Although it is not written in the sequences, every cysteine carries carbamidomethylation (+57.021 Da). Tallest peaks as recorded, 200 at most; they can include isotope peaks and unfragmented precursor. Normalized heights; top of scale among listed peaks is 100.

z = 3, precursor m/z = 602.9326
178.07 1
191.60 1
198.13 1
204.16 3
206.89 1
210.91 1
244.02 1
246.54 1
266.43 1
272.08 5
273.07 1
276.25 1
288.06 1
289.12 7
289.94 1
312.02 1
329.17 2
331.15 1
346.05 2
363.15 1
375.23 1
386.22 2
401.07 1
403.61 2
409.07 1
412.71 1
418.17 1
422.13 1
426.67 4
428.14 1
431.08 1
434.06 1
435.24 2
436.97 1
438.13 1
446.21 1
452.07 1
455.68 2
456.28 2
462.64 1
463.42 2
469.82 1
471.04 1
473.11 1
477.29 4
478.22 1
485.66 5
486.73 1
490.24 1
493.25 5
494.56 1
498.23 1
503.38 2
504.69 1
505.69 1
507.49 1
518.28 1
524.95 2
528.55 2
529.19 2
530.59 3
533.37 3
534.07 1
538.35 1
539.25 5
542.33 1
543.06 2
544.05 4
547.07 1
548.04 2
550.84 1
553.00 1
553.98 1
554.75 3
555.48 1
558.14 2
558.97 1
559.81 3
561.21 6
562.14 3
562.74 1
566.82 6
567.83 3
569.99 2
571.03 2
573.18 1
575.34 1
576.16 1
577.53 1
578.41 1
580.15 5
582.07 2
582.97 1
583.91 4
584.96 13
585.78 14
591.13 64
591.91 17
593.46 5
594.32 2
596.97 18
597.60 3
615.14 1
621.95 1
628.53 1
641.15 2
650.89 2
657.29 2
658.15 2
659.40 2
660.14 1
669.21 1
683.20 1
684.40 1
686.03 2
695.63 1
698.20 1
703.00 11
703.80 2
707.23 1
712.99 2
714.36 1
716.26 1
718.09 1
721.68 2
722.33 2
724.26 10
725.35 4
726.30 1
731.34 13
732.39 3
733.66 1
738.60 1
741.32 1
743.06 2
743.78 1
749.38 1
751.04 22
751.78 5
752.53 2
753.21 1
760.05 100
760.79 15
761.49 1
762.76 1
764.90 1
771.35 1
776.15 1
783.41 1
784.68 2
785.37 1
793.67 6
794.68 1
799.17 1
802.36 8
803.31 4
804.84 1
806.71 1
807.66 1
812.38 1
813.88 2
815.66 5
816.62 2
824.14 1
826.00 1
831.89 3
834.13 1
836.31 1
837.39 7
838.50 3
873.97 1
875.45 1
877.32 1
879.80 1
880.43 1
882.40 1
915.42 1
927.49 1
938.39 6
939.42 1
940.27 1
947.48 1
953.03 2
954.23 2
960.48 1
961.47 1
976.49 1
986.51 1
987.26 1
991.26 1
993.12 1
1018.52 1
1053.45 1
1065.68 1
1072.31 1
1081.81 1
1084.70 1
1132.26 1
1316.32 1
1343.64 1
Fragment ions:
  204.16 y2
  289.12 b2
  346.05 b3
  485.66 b10++
  561.21 y5
  566.82 y10++
  596.97 precursor-H2O+++
  703.00 y13++
  724.26 y6
  725.35 y6 13C
  731.34 y14++
  751.04 y15-H2O++
  760.05 y15++
  802.36 b15++
  837.39 y7
  838.50 y7 13C
  938.39 y8
  939.42 y8 13C
Interpretation: CQGGSNAGHTIYNNEGK - secure
Calculated monoisotopic mass: 1805.7751 Da; Precursor mass error: +0.5 ppm; Matched intensity: 38%; Bond coverage: 9 of 16; Protein: Adenylosuccinate synthetase, chloroplastic (PURA, A0A8T2QQL3); Location: 106-122; Protein's organism: Ceratopteris richardii; Residues the ladder does not order: C1-Q2, S5-A7, G8-H9, N13-E15, G16-K17

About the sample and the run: The sample comes from Ceratopteris richardii. Conditions of this sample: run type: fraction series; material: frond extract; extract: native extract, size exclusion chromatography. Digestion of the proteins employed trypsin. Run on Orbitrap Fusion. MS2 resolution: low (0.5 m/z tolerance).